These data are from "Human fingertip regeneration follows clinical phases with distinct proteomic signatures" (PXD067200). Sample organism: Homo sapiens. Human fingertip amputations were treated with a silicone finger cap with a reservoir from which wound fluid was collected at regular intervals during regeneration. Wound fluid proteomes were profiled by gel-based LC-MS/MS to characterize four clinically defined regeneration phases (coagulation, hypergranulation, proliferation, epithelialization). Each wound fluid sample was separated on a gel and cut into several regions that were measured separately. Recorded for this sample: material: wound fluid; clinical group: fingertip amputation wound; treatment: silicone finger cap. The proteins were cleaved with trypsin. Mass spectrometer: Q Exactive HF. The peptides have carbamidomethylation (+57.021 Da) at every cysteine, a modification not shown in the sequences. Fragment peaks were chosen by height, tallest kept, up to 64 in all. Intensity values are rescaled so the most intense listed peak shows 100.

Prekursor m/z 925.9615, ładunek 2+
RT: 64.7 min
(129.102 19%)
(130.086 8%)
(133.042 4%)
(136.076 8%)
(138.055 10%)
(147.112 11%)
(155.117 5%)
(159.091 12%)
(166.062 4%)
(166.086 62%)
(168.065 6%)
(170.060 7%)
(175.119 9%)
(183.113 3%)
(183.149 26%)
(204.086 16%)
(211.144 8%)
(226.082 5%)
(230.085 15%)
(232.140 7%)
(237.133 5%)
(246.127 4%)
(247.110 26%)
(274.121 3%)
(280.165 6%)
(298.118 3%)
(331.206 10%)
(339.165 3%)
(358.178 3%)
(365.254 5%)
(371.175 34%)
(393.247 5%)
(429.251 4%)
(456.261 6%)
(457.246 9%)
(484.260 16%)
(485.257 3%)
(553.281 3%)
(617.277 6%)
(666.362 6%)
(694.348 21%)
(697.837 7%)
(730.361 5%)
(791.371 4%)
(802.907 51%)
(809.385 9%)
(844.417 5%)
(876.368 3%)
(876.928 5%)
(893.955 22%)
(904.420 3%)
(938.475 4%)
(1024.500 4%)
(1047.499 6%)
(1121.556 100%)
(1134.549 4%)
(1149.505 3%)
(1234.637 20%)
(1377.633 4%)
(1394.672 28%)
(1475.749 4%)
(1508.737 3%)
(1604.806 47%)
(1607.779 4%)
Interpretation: VM(ox)PICLPSKDYAEVGR, probability 99%
Modified residues: oxidation on M2
Molecular formula: C80H131N21O25S2
Precursor error: +1.0 ppm
Share of listed intensity explained: 68%
Bond coverage: 10 of 15
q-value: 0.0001
Source protein: Haptoglobin (HP, P00738)
Residues: 262-277
Taxon: Homo sapiens
Measured neutral mass: 1849.908 Da
Residues whose order the peaks leave open: V1-M2, P3-I4, S8-K9, Y11-E13
Fragment assignments:
1121.556 → y10
802.907 → y14²⁺
1604.806 → y14
371.175 → int PIC
1394.672 → y12
247.110 → b2
183.149 → int PI-CO
893.955 → precursor-CH4SO²⁺
694.348 → y6
1234.637 → y11
484.260 → int PICL
331.206 → y3
809.385 → y7
175.119 → y1
457.246 → b4
211.144 → int PI
136.076 → imm(Y)
232.140 → y2
697.837 → y12²⁺
280.165 → b3-CH4SO
666.362 → b6-CH4SO
617.277 → b5
393.247 → b4-CH4SO
730.361 → b6
246.127 → int IC-CO
1377.633 → y12-NH3
133.042 → imm(C(cam))
1024.500 → y9
429.251 → a4
791.371 → y7-H2O
183.113 → b2-CH4SO
553.281 → b5-CH4SO
358.178 → int M(ox)PI
274.121 → int IC